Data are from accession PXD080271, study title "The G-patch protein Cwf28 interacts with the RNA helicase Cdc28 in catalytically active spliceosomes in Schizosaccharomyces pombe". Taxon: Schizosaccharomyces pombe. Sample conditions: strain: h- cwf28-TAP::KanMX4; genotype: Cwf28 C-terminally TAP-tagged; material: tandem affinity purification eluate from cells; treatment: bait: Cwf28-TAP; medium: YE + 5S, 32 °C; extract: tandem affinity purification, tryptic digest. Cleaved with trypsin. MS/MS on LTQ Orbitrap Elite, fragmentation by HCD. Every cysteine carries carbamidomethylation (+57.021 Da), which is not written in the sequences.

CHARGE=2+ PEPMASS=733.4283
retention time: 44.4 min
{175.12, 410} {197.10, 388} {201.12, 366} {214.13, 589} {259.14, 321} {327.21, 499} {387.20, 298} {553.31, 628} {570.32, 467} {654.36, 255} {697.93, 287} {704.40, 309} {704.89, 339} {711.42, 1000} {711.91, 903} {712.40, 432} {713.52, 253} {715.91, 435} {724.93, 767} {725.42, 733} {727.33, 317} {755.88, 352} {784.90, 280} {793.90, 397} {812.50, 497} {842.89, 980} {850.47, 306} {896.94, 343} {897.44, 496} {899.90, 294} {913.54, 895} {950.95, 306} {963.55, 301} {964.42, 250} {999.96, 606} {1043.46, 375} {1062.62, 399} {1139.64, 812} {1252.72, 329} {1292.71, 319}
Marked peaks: 175.12 (y1 +R) | 812.50 (y7) | 913.54 (y8 +T) | 1139.64 (y10 +PE) | 570.32 (y10 2+) | 1252.72 (y11 +L) | 214.13 (b2 +GR) | 327.21 (b3 +L) | 553.31 (b5 +PE) | 654.36 (b6 +T) | 850.47 (b8 +PV) | 963.55 (b9 +I) | 1062.62 (b10 +V) | 259.14 (y2-NH3) | 387.20 (y3-NH3) | 197.10 (b2-NH3) | 724.93 (precursor-NH3 2+)
Call: GRLPETPVIVQTR
Conf.: confident
Close rivals: none close
PTMs: none; Chemical formula: C64H112N20O19; Calculated mass: 1464.8413 Da; Mass error: +0.5 ppm; Bonds covered: 8 of 12; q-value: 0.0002; Protein: Large ribosomal subunit protein uL15A (rpl2802, P36585); Taxon: Schizosaccharomyces pombe; Precursor neutral mass: 1464.842 Da; Residues whose order the peaks leave open: G1-R2, P4-E5, P7-V8, Q11-T12